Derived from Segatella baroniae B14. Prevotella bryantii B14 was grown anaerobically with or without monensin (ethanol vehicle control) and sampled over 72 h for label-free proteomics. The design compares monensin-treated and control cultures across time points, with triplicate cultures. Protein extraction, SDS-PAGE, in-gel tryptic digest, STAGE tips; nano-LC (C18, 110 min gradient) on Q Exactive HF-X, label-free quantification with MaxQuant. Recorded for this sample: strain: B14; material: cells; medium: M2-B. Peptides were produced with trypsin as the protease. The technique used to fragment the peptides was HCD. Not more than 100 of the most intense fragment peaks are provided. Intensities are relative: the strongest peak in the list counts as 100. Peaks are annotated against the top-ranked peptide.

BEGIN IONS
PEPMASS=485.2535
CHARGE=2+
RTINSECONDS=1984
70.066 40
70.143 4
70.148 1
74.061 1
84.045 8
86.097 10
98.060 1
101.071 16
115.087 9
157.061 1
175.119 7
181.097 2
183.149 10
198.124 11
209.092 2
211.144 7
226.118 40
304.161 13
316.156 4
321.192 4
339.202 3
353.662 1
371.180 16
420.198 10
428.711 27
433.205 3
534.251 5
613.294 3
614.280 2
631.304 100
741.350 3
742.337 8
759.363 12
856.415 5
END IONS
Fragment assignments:
175.12  y1
304.16  y2
433.21  y3
534.25  y4
631.30  y5
316.16  y5++
759.36  y6
856.42  y7
428.71  y7++
211.14  b2
339.20  b3
613.29  y5-H2O
614.28  y5-NH3
741.35  y6-H2O
742.34  y6-NH3
371.18  y6-H2O++
420.20  y7-NH3++
321.19  b3-H2O
183.15  a2
198.12  int PQ-CO
226.12  int PQ
70.07  P immonium
74.06  T immonium
84.05  E-H2O immonium
86.10  L/I immonium
101.07  Q immonium
Likeliest peptide: LPQPTEER
Assignment confidence: 99%
Modified residues: none; Molecular formula: C41H68N12O15; Theoretical neutral mass: 968.4927 Da; Precursor error: -0.3 ppm; Explained intensity: 95%; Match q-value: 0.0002; Source protein: Ribosome-recycling factor (frr, D8DZX2); Protein's organism: Segatella baroniae; Observed mass: 968.492 Da